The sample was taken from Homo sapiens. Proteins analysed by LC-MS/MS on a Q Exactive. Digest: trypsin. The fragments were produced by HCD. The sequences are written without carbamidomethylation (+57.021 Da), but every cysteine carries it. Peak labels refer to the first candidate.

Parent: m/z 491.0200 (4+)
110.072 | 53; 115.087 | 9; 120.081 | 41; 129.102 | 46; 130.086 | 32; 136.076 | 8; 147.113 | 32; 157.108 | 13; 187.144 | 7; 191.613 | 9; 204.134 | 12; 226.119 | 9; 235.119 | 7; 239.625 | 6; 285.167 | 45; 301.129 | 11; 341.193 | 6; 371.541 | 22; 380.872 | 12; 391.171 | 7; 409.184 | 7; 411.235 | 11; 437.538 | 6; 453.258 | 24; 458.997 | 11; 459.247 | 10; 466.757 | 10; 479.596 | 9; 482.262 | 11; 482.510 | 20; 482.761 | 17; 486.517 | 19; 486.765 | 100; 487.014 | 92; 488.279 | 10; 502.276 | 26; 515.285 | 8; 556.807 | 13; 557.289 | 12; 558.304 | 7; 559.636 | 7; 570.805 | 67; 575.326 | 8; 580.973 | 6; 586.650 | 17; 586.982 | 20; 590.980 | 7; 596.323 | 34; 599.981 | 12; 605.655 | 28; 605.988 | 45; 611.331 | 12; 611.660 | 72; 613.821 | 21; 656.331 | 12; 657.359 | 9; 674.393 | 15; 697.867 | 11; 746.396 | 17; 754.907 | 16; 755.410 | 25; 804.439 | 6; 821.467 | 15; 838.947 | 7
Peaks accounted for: 147.113: y1 +K, 204.134: y2 +G, 575.326: y5 +RTN, 674.393: y6 +V, 821.467: y7 +F, 411.235: y7^2, 515.285: y9^2 +AH, 754.907: y13^2, 838.947: y15^2 +PA, 559.636: y15^3, 285.167: b2 +RQ, 191.613: b3^2 +P, 453.258: b4 +A, 466.757: b8^2, 502.276: b9^2 +A, 570.805: b10^2 +H, 380.872: b10^3, 586.650: b15^3, 605.655: b16^3 +G, 129.102: y1-18, 130.086: y1-17, 558.304: y5-17, 804.439: y7-17, 697.867: y12-17^2, 746.396: y13-17^2, 486.517: p-18^4, 486.765: p-17^4, 226.119: internal QP, 110.072: H immonium, 120.081: F immonium, 487.014: p-17^4 iso1, 586.982: b15^3 iso1, 605.988: b16^3 iso1, 755.410: y13^2 iso1
Candidates, best first: {"RQPAPPREAHFVRTNGK": 0.99}
Mods: none | Molecular formula: C85H137N31O23 | Taxon: Homo sapiens | Residues the ladder does not order: R1-Q2, P5-E8, R13-N15